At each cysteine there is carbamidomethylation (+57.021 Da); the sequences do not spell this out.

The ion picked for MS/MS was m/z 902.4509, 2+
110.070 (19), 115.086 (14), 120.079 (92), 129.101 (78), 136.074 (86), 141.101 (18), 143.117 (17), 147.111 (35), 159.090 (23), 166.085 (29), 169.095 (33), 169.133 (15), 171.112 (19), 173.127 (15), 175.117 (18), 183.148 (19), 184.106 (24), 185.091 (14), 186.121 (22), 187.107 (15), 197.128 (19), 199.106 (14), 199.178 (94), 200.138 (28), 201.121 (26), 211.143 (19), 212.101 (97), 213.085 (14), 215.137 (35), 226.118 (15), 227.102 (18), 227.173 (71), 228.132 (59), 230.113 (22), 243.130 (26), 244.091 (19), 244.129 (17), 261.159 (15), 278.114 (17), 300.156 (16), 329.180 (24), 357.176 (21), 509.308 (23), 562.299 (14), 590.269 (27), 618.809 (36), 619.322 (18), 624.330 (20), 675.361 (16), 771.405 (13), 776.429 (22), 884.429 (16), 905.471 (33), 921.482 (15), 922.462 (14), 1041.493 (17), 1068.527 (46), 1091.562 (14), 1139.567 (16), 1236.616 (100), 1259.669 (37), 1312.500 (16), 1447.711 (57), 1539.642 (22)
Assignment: GGIEPNPAYETLMNAVK - secure
Modified residues: none
Molecular formula: C79H126N20O26S
Calculated monoisotopic mass: 1802.8873 Da
Bonds covered: 9 of 16
Peptide ends: one end was not made by the enzyme
Order taken from the database: G1-I3, P5-N6, T11-L12, M13-V16
Marked peaks:
y11: 1236.616
imm Y: 136.074
y1-H2O: 129.101
b3: 228.132
y13: 1447.711
y9: 1068.527
y11 2+: 618.809
y1: 147.111
y8: 905.471
a3: 200.138
a4: 329.180
y7: 776.429
b4: 357.176
y10: 1139.567
y5: 562.299

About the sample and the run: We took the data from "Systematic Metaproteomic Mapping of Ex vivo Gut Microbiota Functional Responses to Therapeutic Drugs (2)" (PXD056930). Sample conditions: organism: human gut metagenome; material: feces (ex vivo cultured gut microbiota). Proteolytic enzyme: trypsin. The spectra come from Orbitrap Exploris 480, and fragmentation was by HCD.